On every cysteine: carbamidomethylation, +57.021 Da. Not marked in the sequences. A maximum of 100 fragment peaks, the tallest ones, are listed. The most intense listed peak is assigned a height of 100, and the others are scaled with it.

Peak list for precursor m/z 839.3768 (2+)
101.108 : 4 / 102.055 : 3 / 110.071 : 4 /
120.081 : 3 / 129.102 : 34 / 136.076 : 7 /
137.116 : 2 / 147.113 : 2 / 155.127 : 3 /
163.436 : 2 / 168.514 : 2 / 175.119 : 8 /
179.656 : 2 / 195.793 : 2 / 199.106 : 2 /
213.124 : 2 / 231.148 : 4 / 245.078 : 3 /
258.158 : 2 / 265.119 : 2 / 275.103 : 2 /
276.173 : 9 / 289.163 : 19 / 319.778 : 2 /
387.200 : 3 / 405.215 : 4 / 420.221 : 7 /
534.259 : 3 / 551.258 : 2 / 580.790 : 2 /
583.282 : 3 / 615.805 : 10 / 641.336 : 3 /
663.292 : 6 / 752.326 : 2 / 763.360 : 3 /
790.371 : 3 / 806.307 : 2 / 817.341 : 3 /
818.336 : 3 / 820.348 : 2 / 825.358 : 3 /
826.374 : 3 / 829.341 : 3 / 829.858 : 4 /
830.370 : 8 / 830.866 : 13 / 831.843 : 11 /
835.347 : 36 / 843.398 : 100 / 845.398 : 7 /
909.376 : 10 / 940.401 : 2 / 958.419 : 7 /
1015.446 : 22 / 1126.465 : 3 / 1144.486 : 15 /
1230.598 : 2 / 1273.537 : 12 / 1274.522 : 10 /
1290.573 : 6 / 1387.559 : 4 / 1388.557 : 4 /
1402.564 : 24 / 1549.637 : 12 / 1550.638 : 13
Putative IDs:
  KFEEEGN[Deamidated]PYYSSAR, probability 99%
Elemental formula: C74H104N18O27
Error: +4.3 ppm
Backbone bonds with an ion: 10 of 13
Protein: Methylcrotonoyl-CoA carboxylase beta chain, mitochondrial (MCCC2, Q9HCC0)
Protein positions: 512-525
Species: Homo sapiens
Stretches of unproven order: P8-Y9, S11-A13
Matched peaks: a1 at 101.108, Imm-E at 102.055, Imm-F at 120.081, Imm-Y at 136.076, y1 at 175.119, b2-H2O at 258.158, b2 at 276.173, b3-H2O at 387.200, b3 at 405.215, y4 at 420.221, b4 at 534.259, y5 at 583.282, b5 at 663.292, b13++ at 752.326, b7-H2O at 817.341, b7-NH3 at 818.336, y7-NH3 at 826.374, precursor-H2O++ at 830.370, precursor-NH3++ at 830.866, b7 at 835.347, y7 at 843.398, y8-H2O at 940.401, y8 at 958.419, y9 at 1015.446, y10-H2O at 1126.465, y10 at 1144.486, y11 at 1273.537, y12 at 1402.564, y13 at 1549.637, y13 isotope at 1550.638

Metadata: The sample material stems from Homo sapiens. Sample conditions: material: prostate tissue, FFPE radical prostatectomy; extract: whole cell protein extract, FASP digest; method: super-SILAC spike-in, SAX fractionation, Q Exactive. The protease used was trypsin. Fragmentation mode: HCD.